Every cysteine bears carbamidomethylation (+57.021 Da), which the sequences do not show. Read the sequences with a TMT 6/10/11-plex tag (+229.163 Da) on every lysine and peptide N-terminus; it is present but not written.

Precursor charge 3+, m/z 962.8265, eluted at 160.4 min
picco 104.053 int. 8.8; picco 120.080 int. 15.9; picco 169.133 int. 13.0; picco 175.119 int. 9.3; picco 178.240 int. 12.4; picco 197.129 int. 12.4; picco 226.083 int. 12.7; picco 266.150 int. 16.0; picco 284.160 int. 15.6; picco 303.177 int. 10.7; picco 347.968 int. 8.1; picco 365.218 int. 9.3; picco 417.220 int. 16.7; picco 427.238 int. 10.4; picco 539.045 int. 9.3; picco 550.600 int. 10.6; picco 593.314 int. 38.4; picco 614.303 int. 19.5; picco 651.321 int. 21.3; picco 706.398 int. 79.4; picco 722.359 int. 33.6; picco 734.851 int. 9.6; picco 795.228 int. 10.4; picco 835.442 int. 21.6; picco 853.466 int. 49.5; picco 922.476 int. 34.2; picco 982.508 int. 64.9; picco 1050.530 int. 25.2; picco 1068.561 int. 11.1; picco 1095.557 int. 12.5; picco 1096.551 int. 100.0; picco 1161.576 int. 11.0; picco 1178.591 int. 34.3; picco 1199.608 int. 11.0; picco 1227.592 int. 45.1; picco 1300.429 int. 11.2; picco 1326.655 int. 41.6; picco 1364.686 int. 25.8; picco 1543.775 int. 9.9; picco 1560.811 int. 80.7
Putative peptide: FTDLFENMVPVSVQQSLAAYNQR 99%
Molecular formula: C126[13C]4H201N32[15N]O39S
Theoretical neutral mass: 2885.4585 Da
Bonds covered: 17 of 22
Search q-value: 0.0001
From protein: BRO1 domain-containing protein (PDCD6IP, A0ABI7WEA7)
Position in protein: 351-373
Labelled peaks:
- 175.119: y1
- 303.177: y2
- 417.220: y3
- 651.321: y5
- 722.359: y6
- 835.442: y7
- 922.476: y8
- 1050.530: y9
- 1178.591: y10
- 1364.686: y12
- 1560.811: y14
- 593.314: b3
- 706.398: b4
- 853.466: b5
- 982.508: b6
- 1096.551: b7
- 1227.592: b8
- 1326.655: b9
- 1543.775: y14-NH3
- 1068.561: a7
- 169.133: internal VP-CO
- 197.129: internal VP
- 266.150: internal PVS-H2O
- 284.160: internal PVS
- 427.238: internal MVPV
- 104.053: imm. M
- 120.080: imm. F

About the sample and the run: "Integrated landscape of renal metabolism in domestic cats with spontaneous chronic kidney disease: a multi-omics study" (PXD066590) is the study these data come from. The sample is from Felis catus. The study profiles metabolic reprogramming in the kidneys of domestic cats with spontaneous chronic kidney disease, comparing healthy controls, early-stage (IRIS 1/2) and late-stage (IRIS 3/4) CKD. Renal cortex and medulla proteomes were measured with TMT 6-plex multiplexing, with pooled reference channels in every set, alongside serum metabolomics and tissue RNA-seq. Conditions of this sample: material: kidney medulla. The enzyme used for digestion was trypsin. Spectra from Orbitrap Fusion Lumos.